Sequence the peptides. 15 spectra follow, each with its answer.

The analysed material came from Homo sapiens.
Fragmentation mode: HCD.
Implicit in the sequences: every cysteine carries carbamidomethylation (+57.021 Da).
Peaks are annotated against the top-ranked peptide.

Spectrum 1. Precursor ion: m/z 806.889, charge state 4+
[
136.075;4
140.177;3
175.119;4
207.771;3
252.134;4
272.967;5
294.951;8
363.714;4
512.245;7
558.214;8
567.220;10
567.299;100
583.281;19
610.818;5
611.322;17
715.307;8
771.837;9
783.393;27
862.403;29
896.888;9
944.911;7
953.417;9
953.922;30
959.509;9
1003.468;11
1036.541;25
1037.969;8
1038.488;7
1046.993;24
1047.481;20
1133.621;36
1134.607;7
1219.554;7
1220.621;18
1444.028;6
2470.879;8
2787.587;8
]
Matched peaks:
m/z 567.299: y11^2+
m/z 783.393: y7
m/z 1036.541: y10
m/z 583.281: y5
m/z 1220.621: y12
m/z 896.888: b16^2+
m/z 771.837: b14^2+
m/z 715.307: b13^2+
m/z 1037.969: b19-NH3^2+
m/z 512.245: y4
m/z 944.911: b17-NH3^2+
m/z 610.818: y12^2+
m/z 175.119: y1
m/z 252.134: int PPG
m/z 136.075: imm. Y
Leading candidate: [Acetyl]-FKGCSSSSSYPAQISYLVSPPGVSIASYSR
Chance of being right: 0.90
Other possibilities: none
Bond coverage: 10 of 29
Order taken from the database: F1-Q13, S15-Y16, L17-V18, P21-V23, S24-I25, S27-S29

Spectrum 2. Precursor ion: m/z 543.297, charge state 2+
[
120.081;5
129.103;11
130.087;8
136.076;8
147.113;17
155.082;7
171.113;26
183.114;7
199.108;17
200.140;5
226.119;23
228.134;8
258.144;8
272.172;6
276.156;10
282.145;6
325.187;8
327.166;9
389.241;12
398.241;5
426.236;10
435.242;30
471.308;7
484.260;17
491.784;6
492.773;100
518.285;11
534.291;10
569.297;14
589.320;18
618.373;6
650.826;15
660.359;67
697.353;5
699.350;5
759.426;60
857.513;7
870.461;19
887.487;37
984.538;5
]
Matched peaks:
m/z 492.773: y9^2+
m/z 660.359: y6
m/z 759.426: y7
m/z 887.487: y8
m/z 435.242: y8-H2O^2+
m/z 171.113: a2
m/z 226.119: int PQ
m/z 870.461: y8-NH3
m/z 589.320: y5
m/z 199.108: b2
m/z 484.260: y9-NH3^2+
m/z 147.113: y1
m/z 389.241: y3
m/z 129.103: y1-H2O
m/z 518.285: y4
m/z 426.236: b4
m/z 534.291: prec-H2O^2+
m/z 276.156: y2
m/z 327.166: b3
m/z 258.144: y2-H2O
m/z 325.187: int PQV
m/z 228.134: int QV
m/z 130.087: y1-NH3
m/z 984.538: y9
m/z 398.241: a4
m/z 697.353: b7
m/z 200.140: int QV-CO
Leading candidate: TPQVAAELEK
Chance of being right: 0.99
Other possibilities: none
Bond coverage: 9 of 9
Order taken from the database: none

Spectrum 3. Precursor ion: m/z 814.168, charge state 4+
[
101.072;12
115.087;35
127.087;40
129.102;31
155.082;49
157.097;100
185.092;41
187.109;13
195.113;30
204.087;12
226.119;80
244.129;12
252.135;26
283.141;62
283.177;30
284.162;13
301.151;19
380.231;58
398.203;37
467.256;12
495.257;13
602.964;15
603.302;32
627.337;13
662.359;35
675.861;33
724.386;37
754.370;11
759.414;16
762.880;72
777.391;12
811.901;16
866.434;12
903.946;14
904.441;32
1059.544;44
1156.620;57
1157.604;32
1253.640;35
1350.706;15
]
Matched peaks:
m/z 157.097: a2
m/z 226.119: int PQ
m/z 762.880: b16^2+
m/z 283.141: y3-H2O
m/z 380.231: int PPGK
m/z 1156.620: y12
m/z 155.082: int PG
m/z 1059.544: y11
m/z 185.092: b2
m/z 127.087: int PG-CO
m/z 724.386: y15^2+
m/z 398.203: y4
m/z 1253.640: y13
m/z 675.861: y14^2+
m/z 283.177: int PGK
m/z 195.113: int PP
m/z 252.135: int PPG
m/z 301.151: y3
m/z 1350.706: y14
m/z 903.946: b19^2+
m/z 627.337: y13^2+
m/z 495.257: y5
m/z 467.256: b5
m/z 777.391: y8
m/z 866.434: b18-H2O^2+
m/z 101.072: imm. Q
m/z 754.370: b16-NH3^2+
Leading candidate: SPPGKPQGPPPQGGNQPQGPPPPPGKPQGPPPQG
Chance of being right: 0.90
Other possibilities: none
Bond coverage: 12 of 33
Order taken from the database: S1-P2, P3-K5, P6-Q16, P17-G19, P24-K26, P27-G29, P32-G34

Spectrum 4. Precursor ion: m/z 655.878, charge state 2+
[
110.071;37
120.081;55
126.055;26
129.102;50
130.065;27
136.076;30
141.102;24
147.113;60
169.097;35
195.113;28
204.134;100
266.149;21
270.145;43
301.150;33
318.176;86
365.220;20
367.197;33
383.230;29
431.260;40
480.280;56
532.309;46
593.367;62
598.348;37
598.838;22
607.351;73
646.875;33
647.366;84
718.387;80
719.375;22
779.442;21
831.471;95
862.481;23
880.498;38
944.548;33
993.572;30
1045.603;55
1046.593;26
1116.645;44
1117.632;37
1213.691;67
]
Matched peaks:
m/z 204.134: y2
m/z 831.471: y7
m/z 318.176: y3
m/z 647.366: prec-NH3^2+
m/z 718.387: y6
m/z 607.351: y11^2+
m/z 1213.691: y11
m/z 593.367: b6
m/z 147.113: y1
m/z 480.280: b5
m/z 1045.603: y9
m/z 129.102: y1-H2O
m/z 532.309: y5
m/z 1116.645: y10
m/z 270.145: int PAT
m/z 431.260: y4
m/z 880.498: b8
m/z 598.348: y11-H2O^2+
m/z 169.097: int PA
m/z 646.875: prec-H2O^2+
m/z 301.150: y3-NH3
m/z 944.548: y8
m/z 367.197: b4
m/z 993.572: b9
m/z 383.230: int PATI
m/z 195.113: b2
m/z 141.102: int PA-CO
m/z 862.481: b8-H2O
m/z 598.838: y11-NH3^2+
m/z 779.442: b7
m/z 266.149: b3
Leading candidate: PPATIIWTLNGK
Chance of being right: 0.99
Other possibilities: none
Bond coverage: 11 of 11
Order taken from the database: none

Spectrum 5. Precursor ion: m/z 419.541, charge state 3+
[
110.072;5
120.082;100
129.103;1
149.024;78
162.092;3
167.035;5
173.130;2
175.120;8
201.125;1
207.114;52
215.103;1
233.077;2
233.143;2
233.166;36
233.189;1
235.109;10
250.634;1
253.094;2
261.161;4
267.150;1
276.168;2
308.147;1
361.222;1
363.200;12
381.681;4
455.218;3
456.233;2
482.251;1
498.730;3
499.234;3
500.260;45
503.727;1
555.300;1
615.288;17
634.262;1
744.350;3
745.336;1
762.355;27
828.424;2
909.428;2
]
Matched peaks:
m/z 120.082: imm. F
m/z 207.114: int SF-CO
m/z 500.260: y4
m/z 233.166: a2
m/z 762.355: y6
m/z 615.288: y5
m/z 363.200: y3
m/z 235.109: int SF
m/z 175.120: y1
m/z 110.072: imm. H
m/z 261.161: b2
m/z 381.681: y6^2+
m/z 499.234: y8^2+ M+1
m/z 744.350: y6-H2O
m/z 455.218: y7^2+
m/z 498.730: y8^2+
m/z 276.168: y2
m/z 253.094: int DH
m/z 909.428: y7
m/z 173.130: int LS-CO
m/z 250.634: y4^2+
m/z 201.125: int LS
m/z 482.251: y4-H2O
m/z 745.336: y6-NH3
m/z 308.147: y5^2+
Leading candidate: FLSFFDHSTR
Chance of being right: 0.99
Other possibilities: none
Bond coverage: 8 of 9
Order taken from the database: F1-L2

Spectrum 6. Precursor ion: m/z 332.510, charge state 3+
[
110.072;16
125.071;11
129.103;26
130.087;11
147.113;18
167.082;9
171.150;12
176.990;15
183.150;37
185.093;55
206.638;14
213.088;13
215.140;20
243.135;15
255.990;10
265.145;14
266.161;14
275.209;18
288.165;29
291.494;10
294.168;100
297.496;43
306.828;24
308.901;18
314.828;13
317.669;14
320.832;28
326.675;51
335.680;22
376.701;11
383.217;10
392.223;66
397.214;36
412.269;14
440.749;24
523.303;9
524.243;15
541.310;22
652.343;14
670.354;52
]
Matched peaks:
m/z 294.168: y7^3+
m/z 392.223: y6^2+
m/z 185.093: a2
m/z 670.354: y5
m/z 326.675: y5-H2O^2+
m/z 129.103: y1-H2O
m/z 440.749: y7^2+
m/z 541.310: y4
m/z 335.680: y5^2+
m/z 215.140: int IE-CO
m/z 147.113: y1
m/z 275.209: y2
m/z 110.072: imm. H
m/z 243.135: int IE
m/z 206.638: y3^2+
m/z 412.269: y3
m/z 266.161: int HK
m/z 652.343: y5-H2O
m/z 213.088: b2
m/z 130.087: y1-NH3
m/z 383.217: y6-H2O^2+
m/z 523.303: y4-H2O
Leading candidate: DPIEEHKK
Chance of being right: 0.99
Other possibilities: none
Bond coverage: 7 of 7
Order taken from the database: none

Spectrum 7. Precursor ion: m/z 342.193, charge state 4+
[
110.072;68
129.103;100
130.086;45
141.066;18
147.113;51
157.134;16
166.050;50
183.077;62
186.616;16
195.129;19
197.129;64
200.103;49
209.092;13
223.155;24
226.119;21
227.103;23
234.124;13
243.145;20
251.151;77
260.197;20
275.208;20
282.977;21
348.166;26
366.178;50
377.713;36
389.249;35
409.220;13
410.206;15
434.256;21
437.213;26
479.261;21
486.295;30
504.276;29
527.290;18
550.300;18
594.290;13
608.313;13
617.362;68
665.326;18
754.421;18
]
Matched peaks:
m/z 129.103: y1-H2O
m/z 251.151: int LH
m/z 617.362: y5
m/z 110.072: imm. H
m/z 183.077: b2-NH3
m/z 147.113: y1
m/z 366.178: int DLH
m/z 200.103: b2
m/z 130.086: y1-NH3
m/z 377.713: y6^2+
m/z 389.249: y3
m/z 504.276: y4
m/z 437.213: int ADLH
m/z 223.155: int LH-CO
m/z 434.256: y7^2+
m/z 479.261: int DLHL
m/z 275.208: y2
m/z 243.145: int NK
m/z 195.129: y3^2+
m/z 754.421: y6
m/z 527.290: y9^2+
m/z 186.616: y3-NH3^2+
Leading candidate: AQLADLHLDNKK
Chance of being right: 0.99
Other possibilities: none
Bond coverage: 9 of 11
Order taken from the database: A1-Q2, A4-D5

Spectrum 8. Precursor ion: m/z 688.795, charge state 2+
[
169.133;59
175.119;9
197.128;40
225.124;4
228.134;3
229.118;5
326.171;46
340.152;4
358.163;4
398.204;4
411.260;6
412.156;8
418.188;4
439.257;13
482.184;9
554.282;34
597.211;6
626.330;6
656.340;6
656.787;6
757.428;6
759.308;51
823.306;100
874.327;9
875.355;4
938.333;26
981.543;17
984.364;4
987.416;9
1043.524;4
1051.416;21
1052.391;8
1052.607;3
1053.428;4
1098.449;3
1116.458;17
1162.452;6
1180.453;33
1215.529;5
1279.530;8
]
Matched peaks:
m/z 823.306: y6
m/z 169.133: a2
m/z 759.308: y6-CH4SO
m/z 326.171: b3
m/z 197.128: b2
m/z 554.282: b5
m/z 1180.453: y9
m/z 938.333: y7
m/z 1051.416: y8
m/z 1116.458: y9-CH4SO
m/z 439.257: b4
m/z 987.416: y8-CH4SO
m/z 175.119: y1
m/z 482.184: y3
m/z 1279.530: y10
m/z 412.156: y6^2+
m/z 411.260: a4
m/z 1162.452: y9-H2O
m/z 597.211: y4
m/z 229.118: int VE
m/z 1215.529: y10-CH4SO
m/z 418.188: y3-CH4SO
m/z 340.152: int ELD-H2O
m/z 358.163: int ELD
Leading candidate: PVELDPEDM[Oxidation]CR
Chance of being right: 0.99
Other possibilities: none
Bond coverage: 8 of 10
Order taken from the database: P6-E7, M9-C10

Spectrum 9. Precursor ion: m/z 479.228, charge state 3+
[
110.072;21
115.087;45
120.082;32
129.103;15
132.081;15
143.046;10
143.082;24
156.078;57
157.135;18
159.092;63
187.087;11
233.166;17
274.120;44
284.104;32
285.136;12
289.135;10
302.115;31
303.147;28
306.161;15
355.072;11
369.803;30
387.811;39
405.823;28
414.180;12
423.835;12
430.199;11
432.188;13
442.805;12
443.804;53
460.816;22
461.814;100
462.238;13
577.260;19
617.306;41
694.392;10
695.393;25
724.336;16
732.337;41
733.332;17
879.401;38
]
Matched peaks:
m/z 159.092: imm. W
m/z 156.078: y1
m/z 115.087: a2
m/z 732.337: y6
m/z 617.306: y5
m/z 879.401: y7
m/z 120.082: imm. F
m/z 303.147: y2
m/z 143.082: b2
m/z 110.072: imm. H
m/z 462.238: int GKEF
m/z 432.188: y3
m/z 285.136: y2-H2O
m/z 414.180: y3-H2O
Leading candidate: AAIDWFDGKEFH
Chance of being right: 0.99
Other possibilities: none
Bond coverage: 7 of 11
Order taken from the database: I3-W5, G8-K9

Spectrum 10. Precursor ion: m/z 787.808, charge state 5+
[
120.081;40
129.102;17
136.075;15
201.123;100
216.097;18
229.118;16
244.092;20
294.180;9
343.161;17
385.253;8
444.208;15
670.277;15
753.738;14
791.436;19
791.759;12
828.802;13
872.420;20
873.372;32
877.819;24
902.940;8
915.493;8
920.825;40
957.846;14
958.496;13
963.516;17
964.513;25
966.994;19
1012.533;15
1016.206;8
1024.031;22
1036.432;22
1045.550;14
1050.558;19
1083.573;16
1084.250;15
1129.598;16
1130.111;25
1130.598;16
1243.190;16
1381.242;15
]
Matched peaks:
m/z 201.123: a2
m/z 120.081: imm. F
m/z 920.825: y24^3+
m/z 877.819: y23^3+
m/z 244.092: int DGA
m/z 966.994: y17^2+
m/z 1050.558: y27^3+
m/z 216.097: int NT
m/z 963.516: y25^3+
m/z 343.161: b3
m/z 1083.573: y28^3+
m/z 229.118: b2
m/z 1129.598: y20^2+
m/z 1012.533: y26^3+
m/z 670.277: b7-NH3
m/z 444.208: b4
m/z 828.802: y22^3+
m/z 902.940: y16^2+
Leading candidate: DINTDGAVNFQEFLILVIKMGVAAHKKSHEESHKE
Chance of being right: 0.90
Other possibilities: none
Bond coverage: 13 of 34
Order taken from the database: D1-I2, D5-A7, L16-I18, M20-E35

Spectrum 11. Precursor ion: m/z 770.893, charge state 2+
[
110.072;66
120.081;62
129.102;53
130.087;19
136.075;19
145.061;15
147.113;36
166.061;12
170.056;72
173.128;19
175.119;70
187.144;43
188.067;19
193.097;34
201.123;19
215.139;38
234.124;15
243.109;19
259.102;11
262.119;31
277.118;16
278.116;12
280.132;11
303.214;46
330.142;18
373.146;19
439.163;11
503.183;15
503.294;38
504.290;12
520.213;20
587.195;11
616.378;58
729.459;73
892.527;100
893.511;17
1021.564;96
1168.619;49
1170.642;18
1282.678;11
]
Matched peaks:
m/z 892.527: y7
m/z 1021.564: y8
m/z 729.459: y6
m/z 170.056: b2-H2O
m/z 175.119: y1
m/z 120.081: imm. F
m/z 616.378: y5
m/z 1168.619: y9
m/z 303.214: y2
m/z 503.294: y4
m/z 262.119: int NF
m/z 520.213: b5
m/z 373.146: b4
m/z 188.067: b2
m/z 243.109: int GAN
m/z 136.075: imm. Y
m/z 277.118: int FE
m/z 503.183: b5-NH3
m/z 234.124: int NF-CO
m/z 259.102: b3
m/z 1282.678: y10
Leading candidate: [Carbamyl]-SGANFEYIIAEKR
Chance of being right: 0.99
Other possibilities: none
Bond coverage: 10 of 12
Order taken from the database: S1-G2, A10-E11

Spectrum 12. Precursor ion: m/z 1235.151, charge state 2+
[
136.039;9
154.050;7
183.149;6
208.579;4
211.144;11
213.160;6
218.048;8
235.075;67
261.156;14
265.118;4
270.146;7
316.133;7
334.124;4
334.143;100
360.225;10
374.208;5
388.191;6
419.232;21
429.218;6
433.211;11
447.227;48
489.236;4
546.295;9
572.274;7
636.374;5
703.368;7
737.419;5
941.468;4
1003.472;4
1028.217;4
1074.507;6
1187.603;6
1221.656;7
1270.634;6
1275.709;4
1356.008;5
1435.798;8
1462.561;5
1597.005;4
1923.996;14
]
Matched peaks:
m/z 334.143: b3
m/z 235.075: b2
m/z 447.227: b4
m/z 419.232: a4
m/z 261.156: y2
m/z 1923.996: y17
m/z 211.144: int PL
m/z 360.225: y3
m/z 546.295: b5
m/z 1435.798: y13
m/z 703.368: int PLYDTL
m/z 1221.656: y11
m/z 316.133: b3-H2O
m/z 270.146: b3-CH4SO
m/z 183.149: int PL-CO
m/z 213.160: int VI
m/z 429.218: b4-H2O
m/z 636.374: y5
m/z 374.208: int PLY
m/z 737.419: y6
m/z 265.118: int TY
m/z 489.236: int PLYD
Leading candidate: SM[Oxidation]VIVPLYDTLGNEAITYIVNK
Chance of being right: 0.90
Other possibilities: none
Bond coverage: 10 of 21
Order taken from the database: S1-M2, P6-D9, T10-L11, G12-I16, Y18-I19, N21-K22

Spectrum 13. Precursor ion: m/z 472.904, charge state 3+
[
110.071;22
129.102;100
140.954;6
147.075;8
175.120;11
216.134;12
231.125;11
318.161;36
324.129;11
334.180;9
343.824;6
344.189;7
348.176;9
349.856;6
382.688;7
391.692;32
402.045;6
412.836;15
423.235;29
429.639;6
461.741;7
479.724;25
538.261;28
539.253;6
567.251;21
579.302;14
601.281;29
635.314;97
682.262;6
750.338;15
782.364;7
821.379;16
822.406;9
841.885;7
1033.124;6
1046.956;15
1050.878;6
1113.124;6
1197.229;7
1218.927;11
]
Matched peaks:
m/z 635.314: y5
m/z 318.161: y5^2+
m/z 391.692: b7^2+
m/z 423.235: y3
m/z 601.281: y10^2+
m/z 538.261: y4
m/z 479.724: y8^2+
m/z 110.071: imm. H
m/z 821.379: y7
m/z 750.338: y6
m/z 216.134: b2
m/z 324.129: int HAD
m/z 175.120: y1
m/z 334.180: b6^2+
m/z 382.688: b7-H2O^2+
Leading candidate: SKDKHADPDFTR
Chance of being right: 0.90
Other possibilities: none
Bond coverage: 8 of 11
Order taken from the database: S1-K2, D3-K4, F10-T11

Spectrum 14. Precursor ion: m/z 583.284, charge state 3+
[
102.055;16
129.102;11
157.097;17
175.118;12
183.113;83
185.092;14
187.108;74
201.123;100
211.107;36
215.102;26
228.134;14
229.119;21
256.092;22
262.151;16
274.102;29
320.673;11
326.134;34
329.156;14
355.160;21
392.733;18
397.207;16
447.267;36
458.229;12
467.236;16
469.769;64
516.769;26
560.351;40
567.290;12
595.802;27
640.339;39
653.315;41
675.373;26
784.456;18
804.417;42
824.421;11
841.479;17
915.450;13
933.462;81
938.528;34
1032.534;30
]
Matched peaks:
m/z 201.123: a2
m/z 933.462: y8
m/z 187.108: int VD-CO
m/z 804.417: y7
m/z 653.315: y12^2+
m/z 560.351: y5
m/z 447.267: y4
m/z 211.107: b2-H2O
m/z 326.134: b3-H2O
m/z 1032.534: y9
m/z 274.102: int DGT
m/z 595.802: y11^2+
m/z 516.769: y9^2+
m/z 675.373: y6
m/z 215.102: int VD
m/z 256.092: int DGT-H2O
m/z 229.119: b2
m/z 102.055: a1
m/z 262.151: y2
m/z 467.236: y8^2+
m/z 915.450: y8-H2O
m/z 175.118: y1
m/z 567.290: y10^2+
m/z 458.229: y8-H2O^2+
Leading candidate: EVDVDGTVEEDLGKSR
Chance of being right: 0.99
Other possibilities: none
Bond coverage: 12 of 15
Order taken from the database: E1-V2, D3-V4, G13-K14

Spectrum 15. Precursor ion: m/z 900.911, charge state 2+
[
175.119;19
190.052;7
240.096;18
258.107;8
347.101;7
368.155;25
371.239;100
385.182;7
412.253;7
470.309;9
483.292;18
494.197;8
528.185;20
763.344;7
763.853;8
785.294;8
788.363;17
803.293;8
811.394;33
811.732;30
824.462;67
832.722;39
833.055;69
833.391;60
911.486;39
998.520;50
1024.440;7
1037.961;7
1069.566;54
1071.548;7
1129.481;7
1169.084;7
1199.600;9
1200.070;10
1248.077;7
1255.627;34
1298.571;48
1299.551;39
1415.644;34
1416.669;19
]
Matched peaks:
m/z 371.239: y3
m/z 824.462: y7
m/z 1069.566: y10
m/z 998.520: y9
m/z 911.486: y8
m/z 1415.644: y13
m/z 1255.627: y12
m/z 368.155: b3-H2O
m/z 528.185: b4-H2O
m/z 175.119: y1
m/z 240.096: b2-H2O
m/z 470.309: y4
m/z 803.293: b7
m/z 785.294: b7-H2O
m/z 763.853: y14-NH3^2+
m/z 258.107: b2
m/z 763.344: y14-H2O^2+
m/z 347.101: int CGE
Leading candidate: EQQCGEASSPEQVPVR
Chance of being right: 0.99
Other possibilities: none
Bond coverage: 10 of 15
Order taken from the database: E1-Q2, G5-E6, P10-Q12, P14-V15